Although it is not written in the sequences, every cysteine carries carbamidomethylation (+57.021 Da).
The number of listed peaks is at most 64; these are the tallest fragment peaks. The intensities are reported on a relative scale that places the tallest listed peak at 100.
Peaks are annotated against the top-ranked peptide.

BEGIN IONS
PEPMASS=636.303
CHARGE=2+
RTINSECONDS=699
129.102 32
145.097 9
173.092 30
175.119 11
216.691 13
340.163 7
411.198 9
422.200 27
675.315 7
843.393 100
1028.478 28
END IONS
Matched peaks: 175.119: y1 +R, 843.393: y9, 422.200: y9++, 1028.478: y12 +GGA, 173.092: b2 +TA, 340.163: b5-H2O, 411.198: b6-H2O, 145.097: a2
Matches: {"TAAGGAPAGEAGADR": "good, 90%"}
Modified residues: none; Formula: C50H82N18O21; Cleavages seen: 4 of 14; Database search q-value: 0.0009; Order not fixed by the main ion series: T1-A2, G4-A6, P7-D14

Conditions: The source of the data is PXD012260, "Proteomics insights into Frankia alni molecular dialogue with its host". The specimen is from Frankia alni ACN14a. The sample: strain: ACN14a. Proteins were digested with trypsin. Recorded on Q Exactive.